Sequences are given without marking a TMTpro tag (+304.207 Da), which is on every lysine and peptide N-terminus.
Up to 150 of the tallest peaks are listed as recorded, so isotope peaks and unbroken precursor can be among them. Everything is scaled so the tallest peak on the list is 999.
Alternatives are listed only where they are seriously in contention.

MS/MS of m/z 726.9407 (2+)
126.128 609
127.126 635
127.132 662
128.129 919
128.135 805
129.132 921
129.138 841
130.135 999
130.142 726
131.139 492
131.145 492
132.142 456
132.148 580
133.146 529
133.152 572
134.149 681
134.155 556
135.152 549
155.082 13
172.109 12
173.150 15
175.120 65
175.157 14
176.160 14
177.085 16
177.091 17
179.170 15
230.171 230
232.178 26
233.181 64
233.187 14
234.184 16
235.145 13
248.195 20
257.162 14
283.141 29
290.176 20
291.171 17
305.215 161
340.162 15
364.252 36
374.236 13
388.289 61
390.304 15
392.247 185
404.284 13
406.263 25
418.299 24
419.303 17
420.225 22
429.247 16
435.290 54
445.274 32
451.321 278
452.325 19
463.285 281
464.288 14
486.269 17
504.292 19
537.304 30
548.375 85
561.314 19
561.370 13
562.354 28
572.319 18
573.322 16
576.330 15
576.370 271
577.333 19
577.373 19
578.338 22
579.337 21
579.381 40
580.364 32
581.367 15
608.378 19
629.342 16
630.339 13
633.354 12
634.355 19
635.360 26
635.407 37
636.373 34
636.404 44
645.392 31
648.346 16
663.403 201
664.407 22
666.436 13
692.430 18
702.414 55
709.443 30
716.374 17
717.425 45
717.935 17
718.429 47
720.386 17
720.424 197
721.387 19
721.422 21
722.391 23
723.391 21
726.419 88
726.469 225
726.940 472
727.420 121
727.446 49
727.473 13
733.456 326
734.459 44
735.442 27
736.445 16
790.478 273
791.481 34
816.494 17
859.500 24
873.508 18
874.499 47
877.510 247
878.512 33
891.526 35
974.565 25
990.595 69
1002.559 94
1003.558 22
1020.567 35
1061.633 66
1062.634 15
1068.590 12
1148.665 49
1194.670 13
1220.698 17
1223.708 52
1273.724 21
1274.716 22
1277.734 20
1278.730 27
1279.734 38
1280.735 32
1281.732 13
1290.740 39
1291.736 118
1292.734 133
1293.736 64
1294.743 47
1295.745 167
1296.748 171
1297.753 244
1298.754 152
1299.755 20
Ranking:
1. SALSGPGQK (confident, 99%)
Mods: only the fixed ones
Elemental formula: C51[13C]14H111N13[15N]4O19
Explained intensity: 82%
Bond coverage: 8 of 8
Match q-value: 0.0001
Source protein: Glucokinase regulatory protein (Gckr, Q91X44)
Protein positions: 603-611
Protein's organism: Mus musculus
Residues the ladder does not order: none
Ions assigned: [(126.128, "reporter"), (127.126, "reporter"), (127.132, "reporter"), (128.129, "reporter"), (128.135, "reporter"), (129.132, "reporter"), (129.138, "reporter"), (130.135, "reporter"), (130.142, "reporter"), (131.139, "reporter"), (131.145, "reporter"), (132.142, "reporter"), (132.148, "reporter"), (133.146, "reporter"), (133.152, "reporter"), (134.149, "reporter"), (134.155, "reporter"), (135.152, "reporter"), (155.082, "int. GP"), (283.141, "int. PGQ"), (305.215, "intact tag"), (340.162, "int. GPGQ"), (364.252, "a1"), (392.247, "b1"), (435.290, "a2"), (445.274, "b2-H2O"), (451.321, "y1"), (452.325, "y1 isotope"), (463.285, "b2"), (464.288, "b2 isotope"), (548.375, "a3"), (561.370, "y2-H2O"), (562.354, "y2-NH3"), (576.370, "b3"), (577.373, "b3 isotope"), (579.381, "y2"), (635.407, "a4"), (636.404, "y3"), (645.392, "b4-H2O"), (663.403, "b4"), (664.407, "b4 isotope"), (692.430, "a5"), (702.414, "b5-H2O"), (718.429, "parent-NH3++"), (720.424, "b5"), (721.422, "b5 isotope"), (726.940, "parent++"), (727.446, "parent++ isotope"), (733.456, "y4"), (734.459, "y4 isotope"), (790.478, "y5"), (791.481, "y5 isotope"), (859.500, "y6-H2O"), (874.499, "b7"), (877.510, "y6"), (878.512, "y6 isotope"), (974.565, "a8"), (990.595, "y7"), (1002.559, "b8"), (1003.558, "b8 isotope"), (1061.633, "y8"), (1062.634, "y8 isotope")]

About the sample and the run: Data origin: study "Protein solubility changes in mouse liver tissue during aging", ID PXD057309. The biological source of the sample is Mus musculus. Conditions of this sample: run type: fraction series; material: liver; fraction: 48. Peptides were produced with trypsin as the protease. Instrument used: Orbitrap Exploris 480. Fragmentation used: HCD.